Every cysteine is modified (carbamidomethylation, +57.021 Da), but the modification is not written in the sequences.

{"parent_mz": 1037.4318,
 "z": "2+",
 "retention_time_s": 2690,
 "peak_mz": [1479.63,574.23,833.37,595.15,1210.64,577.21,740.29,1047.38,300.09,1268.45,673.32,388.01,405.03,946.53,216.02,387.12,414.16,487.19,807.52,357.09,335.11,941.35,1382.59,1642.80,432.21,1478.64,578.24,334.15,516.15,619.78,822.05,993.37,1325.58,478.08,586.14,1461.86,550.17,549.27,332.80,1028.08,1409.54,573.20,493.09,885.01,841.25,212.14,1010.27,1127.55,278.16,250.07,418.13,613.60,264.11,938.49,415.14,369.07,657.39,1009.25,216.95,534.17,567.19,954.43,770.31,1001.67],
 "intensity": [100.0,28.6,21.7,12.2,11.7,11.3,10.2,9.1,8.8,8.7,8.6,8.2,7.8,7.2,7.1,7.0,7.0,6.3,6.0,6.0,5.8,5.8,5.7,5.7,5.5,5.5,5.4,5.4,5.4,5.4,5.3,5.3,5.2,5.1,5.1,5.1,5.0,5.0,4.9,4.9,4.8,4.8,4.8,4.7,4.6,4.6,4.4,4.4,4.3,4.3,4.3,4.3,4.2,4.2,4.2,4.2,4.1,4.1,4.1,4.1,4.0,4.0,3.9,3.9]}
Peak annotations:
212.14 → y2
300.09 → b3-H2O
414.16 → b4-H2O
432.21 → b4
487.19 → y4
567.19 → a5
574.23 → y5
577.21 → b5-H2O
595.15 → b5
673.32 → y6
740.29 → y13 2+
822.05 → y14 2+
833.37 → y7
946.53 → y8
1047.38 → y9
1210.64 → y10
1325.58 → y11
1382.59 → y12
1479.63 → y13
1642.80 → y14
Top candidate: ESTNYPGDYTLCVSCDGK[+8.0142] - near certain, 99%
Elemental formula: C79[13C]6H128N20[15N]2O34S2 | Error: -2.7 ppm | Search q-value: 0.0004 | Protein: Tyrosine-protein kinase CSK (CSK, P41240) | Location: 108-125 | Protein's organism: Homo sapiens

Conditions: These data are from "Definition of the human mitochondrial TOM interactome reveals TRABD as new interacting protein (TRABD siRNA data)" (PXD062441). Origin (species): Homo sapiens. Recorded for this sample: strain: HEK293 Flp-In T-REx; material: whole cell lysate; medium: SILAC DMEM high glucose with 10% dialyzed FBS; time: 72 h after siRNA transfection; silac mix: TRABD siRNA versus non-targeting siRNA. Cleavage enzyme: trypsin. MS instrument: Orbitrap Ascend | fragmentation: HCD. Fragment masses are of low resolution, good to about 0.5 m/z.